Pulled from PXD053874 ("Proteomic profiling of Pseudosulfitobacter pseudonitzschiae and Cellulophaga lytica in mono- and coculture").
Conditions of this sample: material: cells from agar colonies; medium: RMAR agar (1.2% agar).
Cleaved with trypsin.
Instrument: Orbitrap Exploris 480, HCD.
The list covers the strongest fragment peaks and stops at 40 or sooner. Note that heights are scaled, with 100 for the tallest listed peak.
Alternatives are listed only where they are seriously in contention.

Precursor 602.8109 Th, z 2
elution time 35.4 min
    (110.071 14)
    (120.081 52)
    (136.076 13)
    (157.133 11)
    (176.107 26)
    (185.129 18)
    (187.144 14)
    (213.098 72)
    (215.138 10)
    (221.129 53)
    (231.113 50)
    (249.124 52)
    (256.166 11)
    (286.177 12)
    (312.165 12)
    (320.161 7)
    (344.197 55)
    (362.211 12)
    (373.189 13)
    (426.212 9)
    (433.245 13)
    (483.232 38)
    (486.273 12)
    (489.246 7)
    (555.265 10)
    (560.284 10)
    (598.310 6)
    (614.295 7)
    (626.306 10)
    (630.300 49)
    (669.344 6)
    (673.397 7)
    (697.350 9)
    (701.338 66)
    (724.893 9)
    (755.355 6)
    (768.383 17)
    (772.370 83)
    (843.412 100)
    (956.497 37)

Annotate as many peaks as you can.
843.412 [y9], 772.370 [y8], 213.098 [y2], 701.338 [y7], 344.197 [b3-H2O], 221.129 [a2], 120.081 [F immonium], 249.124 [b2], 231.113 [b2-H2O], 630.300 [y6], 483.232 [y5], 956.497 [y10], 185.129 [IA internal], 187.144 [TI-CO internal], 110.071 [H immonium], 433.245 [b4], 362.211 [b3], 312.165 [y3], 486.273 [b5-H2O], 286.177 [TIA internal], 157.133 [IA-CO internal], 256.166 [IAA internal], 215.138 [TI internal], 426.212 [y4], 755.355 [y8-NH3]

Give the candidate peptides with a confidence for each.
{"FTIAAAFGNVHG": "99%"}

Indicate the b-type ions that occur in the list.
b2, b3 and b4.